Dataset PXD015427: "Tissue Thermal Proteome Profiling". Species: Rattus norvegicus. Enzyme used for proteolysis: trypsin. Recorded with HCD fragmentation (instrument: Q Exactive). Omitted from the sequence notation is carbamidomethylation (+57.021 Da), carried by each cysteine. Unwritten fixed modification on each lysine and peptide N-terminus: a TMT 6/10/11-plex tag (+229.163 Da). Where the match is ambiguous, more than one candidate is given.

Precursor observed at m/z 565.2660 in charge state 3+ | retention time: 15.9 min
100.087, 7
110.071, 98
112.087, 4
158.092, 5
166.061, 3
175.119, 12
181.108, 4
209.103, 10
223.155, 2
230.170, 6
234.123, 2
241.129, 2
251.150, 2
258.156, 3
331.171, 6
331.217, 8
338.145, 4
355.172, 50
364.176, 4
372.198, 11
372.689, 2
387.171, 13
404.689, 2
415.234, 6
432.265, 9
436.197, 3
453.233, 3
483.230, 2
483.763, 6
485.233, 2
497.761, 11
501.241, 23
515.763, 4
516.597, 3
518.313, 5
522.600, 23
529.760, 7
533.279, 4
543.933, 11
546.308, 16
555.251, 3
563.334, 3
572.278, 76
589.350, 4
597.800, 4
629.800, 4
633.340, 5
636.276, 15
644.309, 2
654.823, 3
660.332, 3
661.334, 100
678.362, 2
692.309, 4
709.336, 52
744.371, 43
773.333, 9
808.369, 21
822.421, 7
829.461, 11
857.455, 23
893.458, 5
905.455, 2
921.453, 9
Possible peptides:
1. TTNDM(+15.99)IHAENM(+15.99)R	secure, 99%
Formula: C64[13C]4H113N20[15N]O25S2
Calculated mass: 1692.7762 Da
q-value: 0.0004
Protein: Moesin (Msn, O35763)
Residues: 539-550
Taxon: Rattus norvegicus
Fragment ions: 110.071 = Imm-H, 112.087 = Imm-R-NH3, 158.092 = y1-NH3, 175.119 = y1, 181.108 = internal-HA-CO, 209.103 = internal-HA, 223.155 = internal-IH-CO, 230.170 = whole tag, 251.150 = internal-IH, 258.156 = y2-CH4SO, 331.217 = b1, 338.145 = internal-HAE, 355.172 = y6-CH4SO++, 372.198 = y3-CH4SO, 387.171 = y6++, 432.265 = b2, 436.197 = y3, 501.241 = y4-CH4SO, 518.313 = a3, 529.760 = b7++, 543.933 = prec-CH4SO+++, 546.308 = b3, 572.278 = y5-CH4SO, 629.800 = b9++, 633.340 = a4, 636.276 = y5, 644.309 = b4-NH3, 661.334 = b4, 709.336 = y6-CH4SO, 744.371 = b5-CH4SO, 773.333 = y6, 808.369 = b5, 822.421 = y7-CH4SO, 857.455 = b6-CH4SO, 893.458 = a6, 921.453 = b6